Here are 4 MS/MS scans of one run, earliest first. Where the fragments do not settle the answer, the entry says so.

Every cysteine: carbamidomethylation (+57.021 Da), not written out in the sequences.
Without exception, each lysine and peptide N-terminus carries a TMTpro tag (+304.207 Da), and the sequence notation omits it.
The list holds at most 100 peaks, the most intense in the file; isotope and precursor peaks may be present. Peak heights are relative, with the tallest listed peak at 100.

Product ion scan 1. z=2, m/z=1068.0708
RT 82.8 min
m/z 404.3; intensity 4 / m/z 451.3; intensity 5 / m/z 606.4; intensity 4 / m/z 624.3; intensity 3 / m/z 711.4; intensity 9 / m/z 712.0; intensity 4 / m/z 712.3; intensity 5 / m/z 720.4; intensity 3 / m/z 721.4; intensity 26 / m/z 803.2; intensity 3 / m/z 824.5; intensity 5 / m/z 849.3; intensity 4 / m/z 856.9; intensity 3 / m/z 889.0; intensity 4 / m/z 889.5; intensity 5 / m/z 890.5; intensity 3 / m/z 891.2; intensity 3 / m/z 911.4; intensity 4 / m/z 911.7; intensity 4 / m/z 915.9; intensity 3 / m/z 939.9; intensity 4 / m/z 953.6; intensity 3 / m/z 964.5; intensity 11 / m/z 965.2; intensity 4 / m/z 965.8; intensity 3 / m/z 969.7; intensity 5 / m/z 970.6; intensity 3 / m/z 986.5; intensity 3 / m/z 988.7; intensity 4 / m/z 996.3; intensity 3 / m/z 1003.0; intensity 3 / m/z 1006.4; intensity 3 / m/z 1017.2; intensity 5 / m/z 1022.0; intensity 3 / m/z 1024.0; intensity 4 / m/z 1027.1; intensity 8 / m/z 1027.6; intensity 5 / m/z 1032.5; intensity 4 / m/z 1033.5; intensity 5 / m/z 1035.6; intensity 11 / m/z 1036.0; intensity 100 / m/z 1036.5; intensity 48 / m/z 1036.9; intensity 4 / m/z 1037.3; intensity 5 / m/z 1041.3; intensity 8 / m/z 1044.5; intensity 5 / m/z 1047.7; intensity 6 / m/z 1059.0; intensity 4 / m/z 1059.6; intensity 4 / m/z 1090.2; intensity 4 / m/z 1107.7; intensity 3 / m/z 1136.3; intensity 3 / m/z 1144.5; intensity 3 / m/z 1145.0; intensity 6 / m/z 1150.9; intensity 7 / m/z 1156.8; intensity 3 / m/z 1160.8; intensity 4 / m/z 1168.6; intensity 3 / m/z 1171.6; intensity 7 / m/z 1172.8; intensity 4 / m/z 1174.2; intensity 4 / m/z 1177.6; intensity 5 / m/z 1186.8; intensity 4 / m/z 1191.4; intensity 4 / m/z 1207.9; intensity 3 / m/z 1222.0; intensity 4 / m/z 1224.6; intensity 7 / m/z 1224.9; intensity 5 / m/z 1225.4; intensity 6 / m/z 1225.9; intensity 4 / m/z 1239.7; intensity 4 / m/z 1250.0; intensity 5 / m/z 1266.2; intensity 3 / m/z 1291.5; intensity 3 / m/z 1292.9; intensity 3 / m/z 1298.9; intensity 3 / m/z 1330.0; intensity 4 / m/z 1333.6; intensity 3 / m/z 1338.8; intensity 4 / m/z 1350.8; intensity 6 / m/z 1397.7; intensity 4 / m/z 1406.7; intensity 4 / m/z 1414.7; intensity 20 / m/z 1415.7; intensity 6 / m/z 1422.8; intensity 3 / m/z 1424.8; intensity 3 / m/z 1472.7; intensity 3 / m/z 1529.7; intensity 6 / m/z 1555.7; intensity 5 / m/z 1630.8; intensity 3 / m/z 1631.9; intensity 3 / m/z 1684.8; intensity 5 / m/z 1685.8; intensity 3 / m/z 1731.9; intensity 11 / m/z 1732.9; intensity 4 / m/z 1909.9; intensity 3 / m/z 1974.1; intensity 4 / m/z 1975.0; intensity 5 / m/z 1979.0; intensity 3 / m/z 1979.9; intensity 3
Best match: VTTN(deam)QDM(ox)LSIMEK, probability 0.95
Chemical formula: C78[13C]14H157N17[15N]4O31S2
Cleavages seen: 10 of 12
Ions assigned: 404.3 is b_1 | 451.3 is y_1 | 606.4 is b_3 | 711.4 is y_3 | 721.4 is b_4 | 824.5 is y_4 | 964.5 is b_6 | 1171.6 is y_7 | 1172.8 is y_7 M+1 | 1224.6 is b_8 | 1397.7 is y_9-17 | 1406.7 is b_10-18 | 1414.7 is y_9 | 1415.7 is y_9 M+1 | 1424.8 is b_10 | 1529.7 is y_10 | 1555.7 is b_11 | 1630.8 is y_11 | 1631.9 is y_11 M+1 | 1684.8 is b_12 | 1685.8 is b_12 M+1 | 1731.9 is y_12 | 1732.9 is y_12 M+1

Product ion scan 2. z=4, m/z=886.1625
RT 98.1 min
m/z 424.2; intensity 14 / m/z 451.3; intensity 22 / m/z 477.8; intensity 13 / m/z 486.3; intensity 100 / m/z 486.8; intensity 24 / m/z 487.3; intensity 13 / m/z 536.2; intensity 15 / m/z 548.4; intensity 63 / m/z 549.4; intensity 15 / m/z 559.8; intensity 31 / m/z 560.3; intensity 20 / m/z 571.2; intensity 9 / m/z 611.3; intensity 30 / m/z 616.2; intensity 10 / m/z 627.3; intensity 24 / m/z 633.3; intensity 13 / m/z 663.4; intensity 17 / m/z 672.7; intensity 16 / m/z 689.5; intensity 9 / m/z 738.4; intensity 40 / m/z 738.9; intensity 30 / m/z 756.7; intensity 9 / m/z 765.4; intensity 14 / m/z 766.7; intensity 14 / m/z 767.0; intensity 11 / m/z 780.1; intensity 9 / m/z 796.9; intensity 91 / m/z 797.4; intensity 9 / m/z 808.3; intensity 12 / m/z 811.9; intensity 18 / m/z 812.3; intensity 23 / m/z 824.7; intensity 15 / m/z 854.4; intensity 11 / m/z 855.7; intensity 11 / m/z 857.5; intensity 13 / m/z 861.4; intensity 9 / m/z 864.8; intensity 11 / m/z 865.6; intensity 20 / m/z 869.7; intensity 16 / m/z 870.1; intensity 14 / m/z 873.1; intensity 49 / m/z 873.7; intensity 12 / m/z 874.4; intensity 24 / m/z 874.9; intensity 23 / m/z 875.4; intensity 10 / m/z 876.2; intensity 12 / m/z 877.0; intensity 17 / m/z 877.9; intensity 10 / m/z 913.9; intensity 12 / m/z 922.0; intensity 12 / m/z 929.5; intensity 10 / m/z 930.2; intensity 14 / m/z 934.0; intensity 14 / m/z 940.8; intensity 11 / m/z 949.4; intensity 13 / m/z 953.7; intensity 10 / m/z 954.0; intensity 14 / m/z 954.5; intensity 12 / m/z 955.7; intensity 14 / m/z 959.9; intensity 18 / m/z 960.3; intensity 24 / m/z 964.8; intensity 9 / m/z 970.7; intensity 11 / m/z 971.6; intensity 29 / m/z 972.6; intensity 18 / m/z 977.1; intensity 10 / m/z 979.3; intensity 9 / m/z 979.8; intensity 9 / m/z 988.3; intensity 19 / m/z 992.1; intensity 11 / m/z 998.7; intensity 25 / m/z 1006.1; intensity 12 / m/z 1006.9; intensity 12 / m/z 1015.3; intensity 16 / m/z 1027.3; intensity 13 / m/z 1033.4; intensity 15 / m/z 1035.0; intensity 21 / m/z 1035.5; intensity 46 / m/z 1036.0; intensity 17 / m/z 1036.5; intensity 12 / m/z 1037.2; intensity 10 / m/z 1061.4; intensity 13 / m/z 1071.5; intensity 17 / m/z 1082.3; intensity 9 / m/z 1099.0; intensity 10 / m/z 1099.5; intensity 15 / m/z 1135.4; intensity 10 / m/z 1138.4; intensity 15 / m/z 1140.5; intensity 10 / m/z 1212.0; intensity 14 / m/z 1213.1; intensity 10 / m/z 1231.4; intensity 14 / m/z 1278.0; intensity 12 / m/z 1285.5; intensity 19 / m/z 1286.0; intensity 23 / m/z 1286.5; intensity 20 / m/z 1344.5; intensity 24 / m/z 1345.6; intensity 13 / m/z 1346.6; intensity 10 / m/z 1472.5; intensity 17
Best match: AQCDEYCIQGDNCFPIM(ox)FPPNDPK isolated at M+1, probability 0.98
Chemical formula: C141[13C]14H232N34[15N]4O48S4
Cleavages seen: 13 of 23
Ions assigned: 451.3 is y_1 | 486.3 is b_2-18 or y_6^2 | 548.4 is y_2 | 549.4 is y_2 M+1 | 559.8 is y_7^2 | 663.4 is y_3 | 738.4 is y_10^2 | 874.4 is y_5 | 954.5 is y_6-17 | 959.9 is b_13^2 | 971.6 is y_6 | 972.6 is y_6 M+1 | 1033.4 is b_14^2 | 1035.5 is y_15^2 | 1071.5 is b_6 | 1099.0 is y_16^2 | 1138.4 is b_16^2 | 1212.0 is b_17^2 | 1231.4 is b_7 | 1344.5 is b_8 | 1345.6 is b_8 M+1

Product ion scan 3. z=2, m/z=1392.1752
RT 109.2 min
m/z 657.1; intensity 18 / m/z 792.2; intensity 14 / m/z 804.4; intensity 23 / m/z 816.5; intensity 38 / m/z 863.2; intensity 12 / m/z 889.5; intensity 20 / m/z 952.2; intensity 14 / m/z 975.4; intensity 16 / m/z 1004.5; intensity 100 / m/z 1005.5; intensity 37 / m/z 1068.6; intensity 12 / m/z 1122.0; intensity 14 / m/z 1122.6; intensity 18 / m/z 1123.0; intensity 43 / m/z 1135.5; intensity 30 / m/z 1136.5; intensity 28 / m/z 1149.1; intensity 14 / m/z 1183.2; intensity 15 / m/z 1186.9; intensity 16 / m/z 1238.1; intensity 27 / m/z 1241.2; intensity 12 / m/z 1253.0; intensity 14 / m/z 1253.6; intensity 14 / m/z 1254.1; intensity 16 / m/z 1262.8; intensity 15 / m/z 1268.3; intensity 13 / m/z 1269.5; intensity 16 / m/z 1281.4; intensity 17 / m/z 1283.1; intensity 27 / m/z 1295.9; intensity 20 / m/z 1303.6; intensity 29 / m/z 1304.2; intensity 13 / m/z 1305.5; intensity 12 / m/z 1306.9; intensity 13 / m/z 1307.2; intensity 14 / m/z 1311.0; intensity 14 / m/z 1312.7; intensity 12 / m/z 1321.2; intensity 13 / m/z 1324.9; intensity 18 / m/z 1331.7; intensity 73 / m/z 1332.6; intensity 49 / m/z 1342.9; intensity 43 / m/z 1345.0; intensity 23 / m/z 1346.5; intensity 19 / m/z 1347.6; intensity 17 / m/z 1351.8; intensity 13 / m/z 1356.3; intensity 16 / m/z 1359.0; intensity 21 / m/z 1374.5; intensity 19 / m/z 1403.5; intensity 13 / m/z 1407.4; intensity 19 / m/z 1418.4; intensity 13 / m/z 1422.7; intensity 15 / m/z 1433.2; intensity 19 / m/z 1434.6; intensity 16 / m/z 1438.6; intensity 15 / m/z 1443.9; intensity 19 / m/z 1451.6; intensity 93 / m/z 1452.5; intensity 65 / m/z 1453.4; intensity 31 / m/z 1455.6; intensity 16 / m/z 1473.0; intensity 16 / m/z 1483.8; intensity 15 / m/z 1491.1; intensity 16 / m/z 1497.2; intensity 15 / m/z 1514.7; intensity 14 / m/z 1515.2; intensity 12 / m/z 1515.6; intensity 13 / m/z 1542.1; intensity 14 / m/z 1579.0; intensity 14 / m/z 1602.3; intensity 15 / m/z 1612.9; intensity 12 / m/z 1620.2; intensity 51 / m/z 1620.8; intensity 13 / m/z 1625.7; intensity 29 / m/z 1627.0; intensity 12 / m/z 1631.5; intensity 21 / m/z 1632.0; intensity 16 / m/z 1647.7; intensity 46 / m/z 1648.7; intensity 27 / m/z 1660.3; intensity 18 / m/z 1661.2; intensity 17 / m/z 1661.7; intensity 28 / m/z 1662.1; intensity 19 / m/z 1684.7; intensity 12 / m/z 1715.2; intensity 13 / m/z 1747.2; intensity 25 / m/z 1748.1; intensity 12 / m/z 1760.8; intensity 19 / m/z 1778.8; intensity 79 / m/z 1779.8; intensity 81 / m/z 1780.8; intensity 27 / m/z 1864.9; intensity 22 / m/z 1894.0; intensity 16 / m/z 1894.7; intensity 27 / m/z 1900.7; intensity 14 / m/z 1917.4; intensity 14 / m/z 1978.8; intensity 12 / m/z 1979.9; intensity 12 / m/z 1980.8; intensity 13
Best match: ESGPTLDMPVPSSFNDISQDWR isolated at M+1, probability 0.75
Ions assigned: 804.4 is y_6 | 889.5 is b_6 | 1004.5 is b_7 | 1005.5 is b_7 M+1 | 1135.5 is b_8 | 1303.6 is a_10 | 1331.7 is b_10 | 1332.6 is b_10 M+1 | 1434.6 is y_12-17 | 1451.6 is y_12 | 1452.5 is y_12 M+1 | 1647.7 is y_14 | 1648.7 is y_14 M+1 | 1760.8 is y_15-18 | 1778.8 is y_15 | 1779.8 is y_15 M+1 | 1978.8 is b_16 | 1979.9 is b_16 M+1

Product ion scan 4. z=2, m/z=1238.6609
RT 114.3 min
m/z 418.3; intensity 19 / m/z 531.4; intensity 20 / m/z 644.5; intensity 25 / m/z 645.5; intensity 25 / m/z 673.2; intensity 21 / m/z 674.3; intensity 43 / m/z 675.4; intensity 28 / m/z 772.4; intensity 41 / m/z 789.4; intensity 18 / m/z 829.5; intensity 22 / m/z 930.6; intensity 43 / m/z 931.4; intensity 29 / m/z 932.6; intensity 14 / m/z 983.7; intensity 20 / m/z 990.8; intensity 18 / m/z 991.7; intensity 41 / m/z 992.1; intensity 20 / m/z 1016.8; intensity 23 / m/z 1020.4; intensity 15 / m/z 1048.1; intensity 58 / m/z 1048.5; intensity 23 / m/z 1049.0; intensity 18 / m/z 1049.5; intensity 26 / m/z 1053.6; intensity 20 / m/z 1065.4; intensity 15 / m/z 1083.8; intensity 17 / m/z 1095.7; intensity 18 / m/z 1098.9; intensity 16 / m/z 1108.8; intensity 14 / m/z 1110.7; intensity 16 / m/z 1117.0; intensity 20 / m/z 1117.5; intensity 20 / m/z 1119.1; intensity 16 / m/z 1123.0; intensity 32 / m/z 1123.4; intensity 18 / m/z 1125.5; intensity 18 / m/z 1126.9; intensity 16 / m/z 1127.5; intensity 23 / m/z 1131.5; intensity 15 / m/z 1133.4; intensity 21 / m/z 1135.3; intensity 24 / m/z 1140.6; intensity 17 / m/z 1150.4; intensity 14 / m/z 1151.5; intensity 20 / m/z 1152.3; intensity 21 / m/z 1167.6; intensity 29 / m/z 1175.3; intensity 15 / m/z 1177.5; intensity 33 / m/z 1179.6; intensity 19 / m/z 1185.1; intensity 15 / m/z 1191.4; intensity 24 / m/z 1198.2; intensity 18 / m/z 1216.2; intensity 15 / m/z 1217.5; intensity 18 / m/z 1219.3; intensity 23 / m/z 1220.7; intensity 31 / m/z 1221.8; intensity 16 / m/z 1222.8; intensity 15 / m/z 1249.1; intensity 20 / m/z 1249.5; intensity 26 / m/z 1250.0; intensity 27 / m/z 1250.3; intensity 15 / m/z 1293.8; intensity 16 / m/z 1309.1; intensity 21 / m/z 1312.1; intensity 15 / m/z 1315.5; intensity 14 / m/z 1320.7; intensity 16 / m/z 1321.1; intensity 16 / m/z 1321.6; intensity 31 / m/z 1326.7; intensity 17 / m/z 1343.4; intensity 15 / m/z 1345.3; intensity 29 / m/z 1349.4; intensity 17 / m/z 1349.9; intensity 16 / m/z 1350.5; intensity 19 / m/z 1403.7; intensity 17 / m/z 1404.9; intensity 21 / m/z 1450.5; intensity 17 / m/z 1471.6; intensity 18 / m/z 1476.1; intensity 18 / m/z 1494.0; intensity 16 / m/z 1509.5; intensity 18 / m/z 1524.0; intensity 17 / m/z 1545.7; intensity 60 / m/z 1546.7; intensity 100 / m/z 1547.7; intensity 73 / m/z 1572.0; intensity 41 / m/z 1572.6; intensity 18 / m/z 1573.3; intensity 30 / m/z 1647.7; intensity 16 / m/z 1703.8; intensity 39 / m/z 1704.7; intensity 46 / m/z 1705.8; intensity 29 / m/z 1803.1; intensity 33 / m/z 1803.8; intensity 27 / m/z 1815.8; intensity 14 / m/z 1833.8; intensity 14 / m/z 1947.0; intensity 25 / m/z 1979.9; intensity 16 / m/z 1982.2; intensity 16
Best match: ILLQGTPVAQ(deam)MTEDAIDAER, probability 0.45
Ions assigned: 418.3 is b_1 | 531.4 is b_2 | 644.5 is b_3 | 674.3 is y_6 | 772.4 is b_4 | 789.4 is y_7 | 829.5 is b_5 | 930.6 is b_6 | 931.4 is b_6 M+1 | 1150.4 is y_10 | 1326.7 is b_10 | 1350.5 is y_12 | 1546.7 is y_14 | 1547.7 is y_14 M+1 | 1647.7 is y_15 | 1704.7 is y_16 | 1705.8 is y_16 M+1 | 1803.1 is b_14

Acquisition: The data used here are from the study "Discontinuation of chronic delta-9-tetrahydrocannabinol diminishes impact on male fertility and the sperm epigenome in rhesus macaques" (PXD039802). The biological material was derived from Macaca mulatta. Recorded for this sample: run type: fraction series; material: seminal fluid; mixed conditions: pre-THC, moderate THC, heavy THC and post-discontinuation samples plus pooled reference. Protease for the digest: trypsin. Run on Orbitrap Fusion. Fragment masses are of low resolution, good to about 0.5 m/z.